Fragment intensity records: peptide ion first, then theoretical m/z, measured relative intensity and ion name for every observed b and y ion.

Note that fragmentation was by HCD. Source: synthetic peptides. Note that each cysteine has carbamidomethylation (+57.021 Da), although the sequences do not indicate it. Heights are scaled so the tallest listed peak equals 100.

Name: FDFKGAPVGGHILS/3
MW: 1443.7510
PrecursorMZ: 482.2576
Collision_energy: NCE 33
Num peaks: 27
106.05 19 y1+
110.07 53 Imm-H
219.13 15 y2+
263.10 39 b2+
333.67 7 b6++
382.19 32 b7++
390.22 13 y8++
410.17 6 b3+
469.28 13 y4+
488.75 2 b10++
518.30 4 y11++
526.30 8 y5+
557.28 40 b11++
583.32 51 y6+
591.84 5 y12++
595.29 7 b5+
613.82 3 b12++
649.35 6 y13++
666.32 100 b6+
682.39 13 y7+
763.38 7 b7+
779.44 19 y8+
862.45 2 b8+
907.50 8 y10+
919.47 1 b9+
976.49 17 b10+
1113.55 3 b11+

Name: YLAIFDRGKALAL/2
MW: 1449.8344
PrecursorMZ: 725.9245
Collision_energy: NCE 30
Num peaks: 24
132.10 14 y1+
203.14 22 y2+
277.15 100 b2+
316.22 5 y3+
348.19 84 b3+
461.28 8 b4+
495.79 3 y9++
552.33 8 y10++
568.32 24 b10++
572.38 5 y6+
587.85 35 y11++
624.86 35 b11++
644.39 19 y12++
660.38 24 b12++
728.48 14 y7+
843.50 16 y8+
879.47 5 b7+
990.57 43 y9+
1064.59 16 b9+
1103.66 19 y10+
1135.63 14 b10+
1174.69 59 y11+
1248.71 5 b11+
1287.78 3 y12+

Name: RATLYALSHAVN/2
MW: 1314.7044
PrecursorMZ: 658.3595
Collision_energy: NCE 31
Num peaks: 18
133.06 4 y1+
232.13 3 y2+
303.17 1 y3+
338.69 1 b6++
438.75 2 b8++
440.23 5 y4+
442.28 1 b4+
507.28 54 b9++
527.26 4 y5+
542.80 100 b10++
592.33 32 b11++
605.34 3 b5+
640.34 4 y6+
676.38 6 b6+
711.38 2 y7+
789.46 12 b7+
876.49 28 b8+
1013.55 5 b9+

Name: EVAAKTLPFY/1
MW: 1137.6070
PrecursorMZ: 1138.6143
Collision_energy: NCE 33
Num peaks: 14
229.12 16 b2+
300.16 48 b3+
329.15 8 y2+
371.19 39 b4+
426.20 35 y3+
499.29 34 b5+
539.29 13 y4+
600.34 100 b6+
713.42 72 b7+
768.43 14 y6+
810.47 3 b8+
839.47 6 y7+
910.50 3 y8+
957.54 5 b9+

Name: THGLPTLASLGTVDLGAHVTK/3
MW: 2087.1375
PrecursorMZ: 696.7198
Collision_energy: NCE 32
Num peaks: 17
147.11 39 y1+
239.11 48 b2+
296.14 22 b3+
396.22 14 b8++
409.22 35 b4+
439.74 25 b9++
484.29 18 y4+
524.79 18 b11++
607.32 21 b6+
612.35 33 y6+
720.40 27 b7+
725.43 40 y7+
791.44 29 b8+
840.46 100 y8+
878.47 28 b9+
939.53 23 y9+
1097.59 82 y11+

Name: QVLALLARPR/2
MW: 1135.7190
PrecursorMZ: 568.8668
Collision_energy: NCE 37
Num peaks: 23
175.12 47 y1+
228.13 100 b2+
272.17 58 y2+
306.70 5 y5++
341.22 42 b3+
363.24 11 y6++
398.76 16 y7++
412.26 21 b4+
428.27 11 y3+
455.30 53 y8++
481.81 5 b9++
499.31 37 y4+
504.84 26 y9++
525.34 16 b5+
612.39 53 y5+
638.42 11 b6+
709.46 16 b7+
725.48 53 y6+
796.52 79 y7+
865.56 11 b8+
909.60 100 y8+
962.61 5 b9+
1008.67 11 y9+

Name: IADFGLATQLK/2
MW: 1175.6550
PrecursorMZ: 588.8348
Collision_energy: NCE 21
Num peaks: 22
147.11 11 y1+
185.13 76 b2+
260.20 9 y2+
300.16 51 b3+
388.26 8 y3+
439.26 3 y8++
447.22 21 b4+
489.30 28 y4+
496.77 12 y9++
504.25 20 b5+
532.29 7 y10++
560.34 50 y5+
617.33 21 b6+
673.42 21 y6+
688.37 12 b7+
730.45 79 y7+
789.41 4 b8+
877.51 36 y8+
917.47 4 b9+
992.54 100 y9+
1030.56 5 b10+
1063.58 32 y10+

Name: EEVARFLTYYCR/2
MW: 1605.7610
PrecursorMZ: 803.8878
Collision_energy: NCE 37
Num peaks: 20
175.12 89 y1+
259.09 100 b2+
335.15 15 y2+
358.16 15 b3+
498.21 18 y3+
585.30 19 b5+
589.79 5 y8++
625.31 11 y9++
661.28 26 y4+
674.85 57 y10++
732.37 11 b6+
739.37 29 y11++
762.32 38 y5+
845.45 13 b7+
875.41 48 y6+
946.50 30 b8+
1022.48 77 y7+
1109.56 37 b9+
1272.63 13 b10+
1432.66 9 b11+

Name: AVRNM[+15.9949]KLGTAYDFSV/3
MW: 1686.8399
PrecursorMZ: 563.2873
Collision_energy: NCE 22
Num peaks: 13
118.09 54 y1+
171.11 1 b2+
205.12 71 y2+
327.21 6 b3+
352.19 4 y3+
358.70 1 b6++
415.24 1 b7++
529.79 4 b10++
588.29 3 b5+
611.32 10 b11++
668.84 72 b12++
742.37 100 b13++
785.89 95 b14++

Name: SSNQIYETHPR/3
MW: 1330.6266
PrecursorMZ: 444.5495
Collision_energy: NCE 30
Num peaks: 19
175.07 24 b2+
175.12 7 y1+
205.12 3 y3++
255.64 12 y4++
272.17 61 y2+
289.11 4 b3+
320.16 6 y5++
401.70 54 y6++
409.23 23 y3+
417.17 7 b4+
458.24 16 y7++
510.28 50 y4+
522.27 3 y8++
530.26 2 b5+
579.29 5 y9++
622.80 3 y10++
639.32 54 y5+
802.38 100 y6+
915.47 30 y7+

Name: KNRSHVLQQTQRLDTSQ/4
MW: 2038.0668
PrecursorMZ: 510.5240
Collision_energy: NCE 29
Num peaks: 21
147.08 84 y1+
234.11 16 y2+
312.17 3 b5++
361.71 18 b6++
398.22 1 b10+++
418.25 33 b7++
482.28 28 b8++
492.94 8 b12+++
530.64 3 b13+++
546.31 20 b9++
568.98 79 b14+++
596.83 5 b10++
602.66 100 b15+++
623.34 5 b5+
631.67 79 b16+++
637.66 12 y16+++
722.41 8 b6+
835.49 4 b7+
847.43 3 y7+
852.97 13 b14++
903.49 7 b15++

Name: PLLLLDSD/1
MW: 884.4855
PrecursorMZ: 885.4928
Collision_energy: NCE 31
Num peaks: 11
211.14 48 b2+
221.08 3 y2+
324.23 100 b3+
336.10 3 y3+
437.31 51 b4+
449.19 5 y4+
550.40 12 b5+
562.27 6 y5+
665.42 17 b6+
675.36 3 y6+
752.46 3 b7+

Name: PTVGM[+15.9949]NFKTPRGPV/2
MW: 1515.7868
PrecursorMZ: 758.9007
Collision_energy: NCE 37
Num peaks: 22
199.11 53 b2+
215.14 12 y2+
272.16 6 y3+
298.18 7 b3+
355.20 12 b4+
377.73 3 y7++
428.26 5 y4+
451.27 3 y8++
502.23 6 b5+
508.29 22 y9++
525.31 100 y5+
581.81 5 y10++
610.32 15 y11++
626.36 72 y6+
659.85 17 y12++
710.37 7 y13++
754.46 59 y7+
901.53 38 y8+
1015.57 42 y9+
1162.60 3 y10+
1219.63 13 y11+
1318.69 4 y12+

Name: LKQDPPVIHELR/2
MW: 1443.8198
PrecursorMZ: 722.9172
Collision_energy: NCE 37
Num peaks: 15
175.12 5 y1+
242.19 11 b2+
288.20 10 y2+
370.24 8 b3+
417.25 3 y3+
432.26 7 y7++
480.78 18 y8++
485.27 5 b4+
554.30 8 y4+
667.39 6 y5+
766.46 3 y6+
863.51 16 y7+
960.56 100 y8+
1075.59 5 y9+
1203.65 3 y10+